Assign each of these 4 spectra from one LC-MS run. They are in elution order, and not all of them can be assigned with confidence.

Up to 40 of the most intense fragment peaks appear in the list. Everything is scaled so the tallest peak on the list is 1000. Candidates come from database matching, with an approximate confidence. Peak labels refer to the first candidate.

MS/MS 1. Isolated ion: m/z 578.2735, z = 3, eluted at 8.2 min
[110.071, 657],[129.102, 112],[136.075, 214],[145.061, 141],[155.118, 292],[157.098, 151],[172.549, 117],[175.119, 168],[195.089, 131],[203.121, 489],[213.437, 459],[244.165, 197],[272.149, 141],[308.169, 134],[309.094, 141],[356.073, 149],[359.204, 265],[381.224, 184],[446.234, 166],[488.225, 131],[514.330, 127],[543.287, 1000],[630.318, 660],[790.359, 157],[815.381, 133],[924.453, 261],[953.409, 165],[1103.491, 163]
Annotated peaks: 175.119: y(1) +R; 359.204: y(3) +PS; 446.234: y(4) +S; 543.287: y(5) +P; 272.149: y(5)^2; 308.169: b(3) +LGH; 630.318: b(6) +GQH; 488.225: b(11)^2; 1103.491: b(12) +Q; 145.061: internal GS; 195.089: internal GH; 110.071: imm(H)
Candidates:
1. LGHGQHGSGSGQSPSPSR | very likely
Modified residues: none
Elemental formula: C69H109N27O26
Matched intensity: 53%
Protein match: Hornerin (HRNR, Q86YZ3)
Taxon: Homo sapiens
Precursor neutral mass: 1731.799 Da

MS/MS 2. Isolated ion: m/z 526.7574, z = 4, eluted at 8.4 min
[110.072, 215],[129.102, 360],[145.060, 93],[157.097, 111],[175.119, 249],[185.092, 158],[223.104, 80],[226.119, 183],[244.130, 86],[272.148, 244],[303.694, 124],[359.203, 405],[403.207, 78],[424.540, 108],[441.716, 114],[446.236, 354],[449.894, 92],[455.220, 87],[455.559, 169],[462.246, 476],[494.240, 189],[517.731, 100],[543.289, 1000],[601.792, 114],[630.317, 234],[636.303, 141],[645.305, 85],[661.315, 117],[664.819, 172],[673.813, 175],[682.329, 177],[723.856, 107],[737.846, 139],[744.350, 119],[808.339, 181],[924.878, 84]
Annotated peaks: 175.119: y(1) +R; 359.203: y(3) +PS; 446.236: y(4) +S; 543.289: y(5) +P; 272.148: y(5)^2; 630.317: y(6) +S; 601.792: b(12)^2; 645.305: b(13)^2 +S; 673.813: b(14)^2 +G; 737.846: b(15)^2 +Q; 636.303: b(13)-H2O^2; 664.819: b(14)-H2O^2; 145.060: internal GS; 157.097: internal SP-CO; 185.092: internal SP; 110.072: imm(H)
Candidates:
1. RQSLGHGQHGSGSGQSPSPSR | very likely
Modified residues: none
Elemental formula: C83H134N34O31
Matched intensity: 56%
Protein match: Hornerin (HRNR, Q86YZ3)
Taxon: Homo sapiens
Precursor neutral mass: 2103.000 Da

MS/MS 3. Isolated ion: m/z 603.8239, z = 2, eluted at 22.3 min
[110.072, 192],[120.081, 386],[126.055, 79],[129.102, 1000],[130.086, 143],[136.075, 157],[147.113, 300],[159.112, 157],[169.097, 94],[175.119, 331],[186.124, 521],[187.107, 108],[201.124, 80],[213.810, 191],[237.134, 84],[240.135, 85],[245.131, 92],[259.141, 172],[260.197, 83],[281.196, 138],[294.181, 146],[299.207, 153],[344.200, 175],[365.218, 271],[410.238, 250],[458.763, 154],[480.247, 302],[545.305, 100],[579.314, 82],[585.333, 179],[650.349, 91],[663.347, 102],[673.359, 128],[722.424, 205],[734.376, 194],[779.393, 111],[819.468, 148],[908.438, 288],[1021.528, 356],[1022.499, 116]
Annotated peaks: 147.113: y(1) +K; 294.181: y(2) +F; 365.218: y(3) +A; 480.247: y(4) +N[+0.9840]; 579.314: y(5) +V; 650.349: y(6) +A; 779.393: y(7) +E; 908.438: y(8) +E; 1021.528: y(9) +I; 186.124: b(2) +GK; 299.207: b(3) +I; 129.102: y(1)-H2O; 130.086: y(1)-NH3; 169.097: b(2)-NH3; 281.196: b(3)-H2O; 410.238: b(4)-H2O; 120.081: imm(F)
Candidates:
1. GKIEEAVN[+0.9840]AFK | near certain
Modified residues: deamidation on N8
Elemental formula: C54H87N13O18
Matched intensity: 58%
Protein match: Aspartyl/asparaginyl beta-hydroxylase (ASPH, Q12797)
Taxon: Homo sapiens
Precursor neutral mass: 1205.633 Da

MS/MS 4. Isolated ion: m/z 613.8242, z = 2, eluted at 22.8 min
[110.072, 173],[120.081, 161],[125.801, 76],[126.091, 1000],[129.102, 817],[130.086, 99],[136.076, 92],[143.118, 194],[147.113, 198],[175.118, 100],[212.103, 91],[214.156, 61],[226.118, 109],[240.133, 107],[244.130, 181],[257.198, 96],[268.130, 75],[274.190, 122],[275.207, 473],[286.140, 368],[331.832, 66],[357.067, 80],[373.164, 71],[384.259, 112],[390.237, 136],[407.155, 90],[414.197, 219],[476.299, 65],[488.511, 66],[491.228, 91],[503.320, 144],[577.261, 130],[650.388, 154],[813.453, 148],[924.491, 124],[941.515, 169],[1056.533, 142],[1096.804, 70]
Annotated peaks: 147.113: y(1) +K; 275.207: y(2) +K; 390.237: y(3) +D; 503.320: y(4) +L; 650.388: y(5) +F; 813.453: y(6) +Y; 941.515: y(7) +Q; 1056.533: y(8) +D; 286.140: b(2) +[+42.0106]-KD; 414.197: b(3) +Q; 577.261: b(4) +Y; 129.102: y(1)-H2O; 130.086: y(1)-NH3; 257.198: y(2)-H2O; 924.491: y(7)-NH3; 268.130: b(2)-H2O; 143.118: a(1); 244.130: internal DK; 407.155: internal DQY; 120.081: imm(F); 136.076: imm(Y)
Candidates:
1. [+42.0106]-KDQYFLDKK | likely
2. K[+42.0106]DQYFLDKK | long shot
Localization is not certain.
Protein match: Structural maintenance of chromosomes protein 3 (SMC3, Q9UQE7)
Taxon: Homo sapiens
Precursor neutral mass: 1225.634 Da

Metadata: Source organism: Homo sapiens. The study identifies proteins associated with VCX3A in the nuclei of A375 melanoma and PC-9 lung adenocarcinoma cells. Cells carrying a doxycycline-inducible 3xFlag-VCX3A construct were grown with or without doxycycline, and the uninduced samples served as matched anti-Flag immunoprecipitation controls. For digestion, trypsin was used. The measurements used Q Exactive HF as the mass spectrometer and HCD for fragmentation.